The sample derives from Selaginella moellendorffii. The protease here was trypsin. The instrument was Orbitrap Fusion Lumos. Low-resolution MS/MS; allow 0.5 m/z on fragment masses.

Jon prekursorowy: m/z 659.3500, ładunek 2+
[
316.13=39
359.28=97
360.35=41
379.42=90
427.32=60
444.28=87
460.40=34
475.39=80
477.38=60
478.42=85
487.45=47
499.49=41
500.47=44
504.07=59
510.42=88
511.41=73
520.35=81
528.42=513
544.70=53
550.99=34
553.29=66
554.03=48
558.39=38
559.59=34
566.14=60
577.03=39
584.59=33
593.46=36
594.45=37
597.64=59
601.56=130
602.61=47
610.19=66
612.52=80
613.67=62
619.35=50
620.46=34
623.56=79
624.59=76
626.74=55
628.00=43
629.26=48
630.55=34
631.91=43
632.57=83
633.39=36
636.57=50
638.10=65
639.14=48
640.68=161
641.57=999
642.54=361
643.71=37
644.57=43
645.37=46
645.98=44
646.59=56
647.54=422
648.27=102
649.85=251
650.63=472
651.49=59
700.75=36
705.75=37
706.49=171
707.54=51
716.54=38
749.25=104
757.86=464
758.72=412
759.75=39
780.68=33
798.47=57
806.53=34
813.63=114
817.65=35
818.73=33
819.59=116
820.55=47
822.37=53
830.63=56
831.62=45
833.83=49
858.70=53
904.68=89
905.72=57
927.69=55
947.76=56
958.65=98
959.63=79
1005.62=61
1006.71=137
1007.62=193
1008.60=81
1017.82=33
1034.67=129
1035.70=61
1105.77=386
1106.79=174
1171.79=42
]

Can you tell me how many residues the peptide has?
12 residues long.

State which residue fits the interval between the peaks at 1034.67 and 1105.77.
Spacing 71.10 -> alanine (A), residue mass 71.04.

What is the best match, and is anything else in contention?
VIASQLSVEEDK
Assignment confidence: confident, 99%
Close rivals: none

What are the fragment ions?
499.49 b5 | 520.35 y4 | 594.45 b6-H2O | 612.52 b6 | 619.35 y5 | 650.63 precursor-H2O^2 | 706.49 y6 | 707.54 y6 M+1 | 780.68 b8-H2O | 798.47 b8 | 819.59 y7 | 820.55 y7 M+1 | 927.69 b9 | 1034.67 y9 | 1035.70 y9 M+1 | 1105.77 y10 | 1106.79 y10 M+1 | 1171.79 b11

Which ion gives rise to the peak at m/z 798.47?
The peak at m/z 798.47 comes from b8, that is, the first 8 residues (VIASQLSV), charge 1+.

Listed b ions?
b5, b6, b8, b9 and b11.

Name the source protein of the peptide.
Acyl carrier protein (SELMODRAFT_8093, D8T3S9), residues 11 to 22.